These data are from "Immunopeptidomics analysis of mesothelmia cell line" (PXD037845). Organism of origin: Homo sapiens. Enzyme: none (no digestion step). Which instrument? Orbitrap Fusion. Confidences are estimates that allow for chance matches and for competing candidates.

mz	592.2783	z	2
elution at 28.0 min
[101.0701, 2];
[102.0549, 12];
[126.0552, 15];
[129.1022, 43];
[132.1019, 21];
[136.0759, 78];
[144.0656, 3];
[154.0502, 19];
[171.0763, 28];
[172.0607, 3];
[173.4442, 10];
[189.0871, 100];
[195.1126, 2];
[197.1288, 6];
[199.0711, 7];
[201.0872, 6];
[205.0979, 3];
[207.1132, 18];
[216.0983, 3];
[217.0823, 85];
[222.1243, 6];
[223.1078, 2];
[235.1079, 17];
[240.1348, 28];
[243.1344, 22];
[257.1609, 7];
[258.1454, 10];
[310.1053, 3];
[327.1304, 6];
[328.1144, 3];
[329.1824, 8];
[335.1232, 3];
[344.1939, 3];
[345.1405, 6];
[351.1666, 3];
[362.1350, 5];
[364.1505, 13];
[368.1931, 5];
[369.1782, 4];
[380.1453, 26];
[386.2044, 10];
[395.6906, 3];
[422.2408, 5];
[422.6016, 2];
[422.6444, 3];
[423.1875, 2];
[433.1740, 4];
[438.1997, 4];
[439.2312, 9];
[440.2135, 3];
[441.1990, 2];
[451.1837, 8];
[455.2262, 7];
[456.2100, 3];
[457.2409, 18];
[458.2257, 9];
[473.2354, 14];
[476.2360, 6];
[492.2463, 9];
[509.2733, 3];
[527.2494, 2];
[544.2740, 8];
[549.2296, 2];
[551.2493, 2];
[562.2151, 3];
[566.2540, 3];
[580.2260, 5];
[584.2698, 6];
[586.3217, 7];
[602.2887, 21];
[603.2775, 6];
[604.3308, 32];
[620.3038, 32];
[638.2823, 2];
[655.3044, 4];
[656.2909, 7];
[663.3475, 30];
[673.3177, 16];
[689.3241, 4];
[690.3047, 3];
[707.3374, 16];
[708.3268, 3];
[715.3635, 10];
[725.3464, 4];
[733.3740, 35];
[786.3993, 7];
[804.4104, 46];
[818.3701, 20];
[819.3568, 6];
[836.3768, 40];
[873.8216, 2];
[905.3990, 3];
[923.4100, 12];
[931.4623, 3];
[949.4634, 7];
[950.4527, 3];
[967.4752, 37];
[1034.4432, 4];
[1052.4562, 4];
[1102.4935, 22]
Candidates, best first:
- SEYAEKQSEL (0.99)
Mods: none; Precursor error: +1.4 ppm; Share of listed intensity explained: 69%; Backbone bonds with an ion: 8 of 9; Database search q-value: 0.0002; Observed mass: 1182.542 Da; Residues the ladder does not order: S1-E2
Assigned peaks: 101.0701 is immonium Q, 102.0549 is immonium E, 132.1019 is y1, 136.0759 is immonium Y, 189.0871 is a2, 199.0711 is b2-H2O, 201.0872 is int. AE, 207.1132 is int. YA-CO, 216.0983 is int. QS, 217.0823 is b2, 235.1079 is int. YA, 240.1348 is int. EK-H2O, 243.1344 is y2-H2O, 257.1609 is int. KQ, 258.1454 is int. EK, 327.1304 is int. QSE-H2O, 329.1824 is int. AEK, 344.1939 is int. KQS, 345.1405 is int. QSE, 362.1350 is b3-H2O, 364.1505 is int. EYA, 368.1931 is int. EKQ-H2O, 380.1453 is b3, 386.2044 is int. EKQ, 423.1875 is a4, 433.1740 is b4-H2O, 451.1837 is b4, 457.2409 is int. AEKQ, 458.2257 is y4-H2O, 473.2354 is int. EKQS, 476.2360 is y4, 492.2463 is int. YAEK, 562.2151 is b5-H2O, 580.2260 is b5, 586.3217 is y5-H2O, 604.3308 is y5, 690.3047 is b6-H2O, 708.3268 is b6, 715.3635 is y6-H2O, 733.3740 is y6, 786.3993 is y7-H2O, 804.4104 is y7, 818.3701 is b7-H2O, 819.3568 is b7-NH3, 836.3768 is b7, 905.3990 is b8-H2O, 923.4100 is b8, 949.4634 is y8-H2O, 950.4527 is y8-NH3, 967.4752 is y8, 1034.4432 is b9-H2O, 1052.4562 is b9